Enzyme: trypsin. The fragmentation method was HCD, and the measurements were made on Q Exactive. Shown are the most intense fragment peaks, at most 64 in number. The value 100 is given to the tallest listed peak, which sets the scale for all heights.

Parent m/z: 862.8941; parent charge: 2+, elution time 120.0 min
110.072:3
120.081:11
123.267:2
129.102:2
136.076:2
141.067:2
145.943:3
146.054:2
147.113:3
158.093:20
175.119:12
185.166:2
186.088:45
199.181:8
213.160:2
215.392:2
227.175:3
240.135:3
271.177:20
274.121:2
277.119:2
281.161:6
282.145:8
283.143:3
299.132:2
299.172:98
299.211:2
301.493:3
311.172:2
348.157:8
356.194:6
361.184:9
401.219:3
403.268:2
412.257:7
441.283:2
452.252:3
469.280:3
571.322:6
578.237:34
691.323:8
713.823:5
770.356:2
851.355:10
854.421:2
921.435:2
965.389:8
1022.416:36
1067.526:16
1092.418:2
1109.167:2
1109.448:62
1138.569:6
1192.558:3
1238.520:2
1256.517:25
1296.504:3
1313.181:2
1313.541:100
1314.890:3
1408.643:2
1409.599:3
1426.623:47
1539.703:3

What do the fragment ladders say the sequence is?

For the precursor at m/z 862.8941 in charge state 2+, the neutral mass is 1723.774 Da.

Stepping through the y ions from the C-terminus, beginning from water plus a proton (19.018):
y1 175.119: +156.101 = R
y(n) 361.184: +186.065 = a gap that may be W, or A + D, or E + G (this step gives no order)
y(n) 578.237: +217.053 = a gap that may be C(+57.02) + G (this step gives no order)
y(n) 691.323: +113.086 = L/I
y(n) 851.355: +160.032 = C(+57.02)
y(n) 965.389: +114.034 = N
y(n) 1022.416: +57.027 = G
y(n) 1109.448: +87.032 = S
y(n) 1256.517: +147.069 = F
y(n) 1313.541: +57.024 = G
y(n) 1426.623: +113.082 = L/I
y(n) 1539.703: +113.080 = L/I
Beyond the last y ion, up to the whole peptide (MH+): 185.08 = a gap that may be A + N, or G + Q (this step gives no order)

b series, reading in from the N-terminus, initial value a proton (1.007):
b2 186.088: +185.081 = a gap that may be A + N, or G + Q (this step gives no order)
b3 299.172: +113.084 = L/I
b4 412.257: +113.085 = L/I
b5 469.280: +57.023 = G

Combined: {185.081}LLGFSGNC(+57.02)L{217.053}{186.065}R. These steps give only the mass of each gap. I and L are not distinguished.

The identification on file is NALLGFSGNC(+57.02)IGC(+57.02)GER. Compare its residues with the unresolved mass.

NA accounts for the 185.081 gap (calc. 185.080).
GC(+57.02) accounts for the 217.053 gap (calc. 217.052).
GE accounts for the 186.065 gap (calc. 186.064).
Its calculated mass is 1723.777 Da, and the precursor gives 1723.774.

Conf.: 0.99
Matched peaks: Imm-F (120.081), a(2) (158.093), y(1) (175.119), b(2) (186.088), LL-CO internal (199.181), LL internal (227.175), a(3) (271.177), C(+57.02)I internal (274.121), b(3)-H2O (281.161), b(3)-NH3 (282.145), b(3) (299.172), y(3) (361.184), b(4) (412.257), a(5) (441.283), b(5)-NH3 (452.252), b(5) (469.280), y(5) (578.237), y(6) (691.323), y(13)++ (713.823), y(14)++ (770.356), y(7) (851.355), y(8) (965.389), y(9) (1022.416), y(10)-NH3 (1092.418), y(10) (1109.448), y(11)-H2O (1238.520), y(11) (1256.517), y(12)-NH3 (1296.504), y(12) (1313.541), y(13)-NH3 (1409.599), y(13) (1426.623), y(14) (1539.703)